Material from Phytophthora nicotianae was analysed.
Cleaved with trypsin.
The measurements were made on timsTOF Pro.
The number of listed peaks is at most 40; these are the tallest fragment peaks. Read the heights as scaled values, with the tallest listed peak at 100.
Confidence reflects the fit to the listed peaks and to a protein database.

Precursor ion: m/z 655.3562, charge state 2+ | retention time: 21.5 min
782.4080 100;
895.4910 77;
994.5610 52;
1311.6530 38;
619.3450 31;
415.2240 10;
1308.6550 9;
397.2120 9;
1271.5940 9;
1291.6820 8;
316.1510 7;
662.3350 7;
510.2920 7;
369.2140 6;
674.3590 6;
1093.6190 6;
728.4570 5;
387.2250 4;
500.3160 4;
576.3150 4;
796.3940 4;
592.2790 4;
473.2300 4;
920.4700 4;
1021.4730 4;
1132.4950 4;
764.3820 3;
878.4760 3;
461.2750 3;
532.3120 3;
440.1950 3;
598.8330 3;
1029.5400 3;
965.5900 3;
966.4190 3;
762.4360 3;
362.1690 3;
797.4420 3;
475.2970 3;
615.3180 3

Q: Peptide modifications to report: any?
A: No reportable modification.

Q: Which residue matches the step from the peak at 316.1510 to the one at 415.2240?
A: The spacing comes out at 99.0730. That corresponds to valine (V), residue mass 99.0684.

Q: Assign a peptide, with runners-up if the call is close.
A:
  ESVVLYSASQVK - 99%

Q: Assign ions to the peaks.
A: 316.1510 b3+, 387.2250 a4+, 397.2120 b4-H2O+, 415.2240 b4+, 461.2750 y4+, 475.2970 VVLY internal, 510.2920 b5-H2O+, 532.3120 y5+, 619.3450 y6+, 782.4080 y7+, 878.4760 y8-NH3+, 895.4910 y8+, 994.5610 y9+, 1093.6190 y10+